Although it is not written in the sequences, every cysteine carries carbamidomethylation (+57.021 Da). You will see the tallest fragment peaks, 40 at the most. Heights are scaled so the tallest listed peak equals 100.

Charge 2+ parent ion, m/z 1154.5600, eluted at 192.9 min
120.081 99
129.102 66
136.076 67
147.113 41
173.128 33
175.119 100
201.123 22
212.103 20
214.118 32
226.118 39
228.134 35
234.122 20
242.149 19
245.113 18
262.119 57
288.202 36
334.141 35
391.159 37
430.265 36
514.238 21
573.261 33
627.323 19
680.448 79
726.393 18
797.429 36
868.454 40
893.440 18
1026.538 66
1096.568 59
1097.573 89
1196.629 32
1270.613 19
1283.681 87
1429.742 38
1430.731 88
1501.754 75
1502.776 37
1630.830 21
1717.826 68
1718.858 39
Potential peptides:
  NFESLSEAFSVASAAAVLSHN[+0.9840]R: firm
Modifications: deamidation on N21 | Molecular formula: C100H154N28O35 | Precursor mass error: -3.3 ppm | Bonds covered: 16 of 21 | Protein match: Dolichyl-diphosphooligosaccharide--protein glycosyltransferase subunit 2 (RPN2, P04844) | Protein positions: 245-266 | Measured neutral mass: 2307.105 Da
Peaks accounted for: y1 = 175.119; y4 = 514.238; y5 = 627.323; y6 = 726.393; y7 = 797.429; y8 = 868.454; y10 = 1026.538; y11 = 1097.573; y12 = 1196.629; y13 = 1283.681; y14 = 1430.731; y15 = 1501.754; y16 = 1630.830; y17 = 1717.826; b2 = 262.119; b3 = 391.159; b5-18 = 573.261; a2 = 234.122; internal SL-28 = 173.128; internal SL = 201.123; internal AAA = 214.118; internal AAV = 242.149; imm(F) = 120.081

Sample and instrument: The sample material stems from Homo sapiens. The sample: run type: fraction series; strain: HEK293; material: cells; dose: 250 µg peptide; fraction: 04. Protease used: trypsin. Fragmentation method: HCD.